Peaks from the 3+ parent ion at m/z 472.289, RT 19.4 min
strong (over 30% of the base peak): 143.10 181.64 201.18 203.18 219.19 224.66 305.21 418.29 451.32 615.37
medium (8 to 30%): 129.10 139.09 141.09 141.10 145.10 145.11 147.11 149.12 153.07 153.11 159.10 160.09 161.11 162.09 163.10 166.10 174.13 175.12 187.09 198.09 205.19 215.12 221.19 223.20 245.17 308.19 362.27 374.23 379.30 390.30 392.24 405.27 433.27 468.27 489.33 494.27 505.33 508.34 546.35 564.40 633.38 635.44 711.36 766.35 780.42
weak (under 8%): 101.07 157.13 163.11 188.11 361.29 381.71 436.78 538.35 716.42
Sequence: (itraq8)-IAGSM(ox)AIK(itraq8)
Confidence: 0.99
Next best: none
Modifications: an iTRAQ 8-plex tag on the N-terminus, oxidation on M5 and an iTRAQ 8-plex tag on K8; Molecular formula: C48[13C]14H111N15[15N]2O17S; Monoisotopic mass: 1413.8475 Da; Explained intensity: 29%; Cleavages seen: 7 of 7; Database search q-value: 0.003; From protein: Elongation factor G (fus, B0JSE1); Protein positions: 571-578; Precursor neutral mass: 1413.845 Da; Stretches of unproven order: none
What each peak is: y1+ 451.32; y2+ 564.40; y3+ 635.44; b1+ 418.29; b2+ 489.33; b3+ 546.35; b4+ 633.38; b5+ 780.42; b4-H2O+ 615.37; b5-CH4SO+ 716.42; a1+ 390.30; cleaved tag 305.21

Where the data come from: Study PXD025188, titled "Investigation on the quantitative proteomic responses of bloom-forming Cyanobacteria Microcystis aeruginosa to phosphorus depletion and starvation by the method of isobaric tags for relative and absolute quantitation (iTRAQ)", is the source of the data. Species sampled: Microcystis aeruginosa. The proteins had been digested by trypsin. Precursors were fragmented using HCD; instrument: Q Exactive HF.